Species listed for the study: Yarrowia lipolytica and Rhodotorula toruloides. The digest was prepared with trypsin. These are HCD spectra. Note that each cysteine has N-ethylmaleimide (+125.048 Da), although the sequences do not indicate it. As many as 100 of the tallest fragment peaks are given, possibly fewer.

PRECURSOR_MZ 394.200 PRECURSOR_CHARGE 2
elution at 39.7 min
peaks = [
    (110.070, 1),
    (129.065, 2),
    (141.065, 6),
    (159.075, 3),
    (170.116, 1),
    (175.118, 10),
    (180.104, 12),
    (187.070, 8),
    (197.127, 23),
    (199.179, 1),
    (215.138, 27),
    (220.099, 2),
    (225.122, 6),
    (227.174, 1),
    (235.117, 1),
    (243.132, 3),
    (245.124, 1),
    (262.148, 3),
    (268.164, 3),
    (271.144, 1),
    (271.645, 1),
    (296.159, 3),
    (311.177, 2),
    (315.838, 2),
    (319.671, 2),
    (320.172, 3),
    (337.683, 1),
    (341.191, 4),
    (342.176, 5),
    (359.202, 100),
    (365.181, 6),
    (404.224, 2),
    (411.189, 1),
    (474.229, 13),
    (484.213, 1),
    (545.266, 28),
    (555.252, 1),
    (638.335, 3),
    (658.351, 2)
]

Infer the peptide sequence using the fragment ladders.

The precursor appears at m/z 394.200 with charge 2+; its neutral mass is 786.385 Da.

Reading from the C-terminal end, the y series starts at water plus a proton (19.018):
y1 175.118: +156.100 = R
y2 262.148: +87.030 = S
y3 359.202: +97.054 = P
y4 474.229: +115.027 = D
y5 545.266: +71.037 = A
y6 658.351: +113.085 = L/I
What remains between the final y ion and the whole peptide (MH+)? 129.04 = E

With a calculated mass of 786.387 Da, ELADPSR is the matched peptide. These steps cannot tell L from I.

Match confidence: 99%
Ion assignments: 159.075 is int. AD-CO; 175.118 is y1; 187.070 is int. AD; 215.138 is a2; 225.122 is b2-H2O; 243.132 is b2; 245.124 is y2-NH3; 262.148 is y2; 296.159 is b3-H2O; 341.191 is y3-H2O; 342.176 is y3-NH3; 359.202 is y3; 411.189 is b4-H2O; 474.229 is y4; 545.266 is y5; 658.351 is y6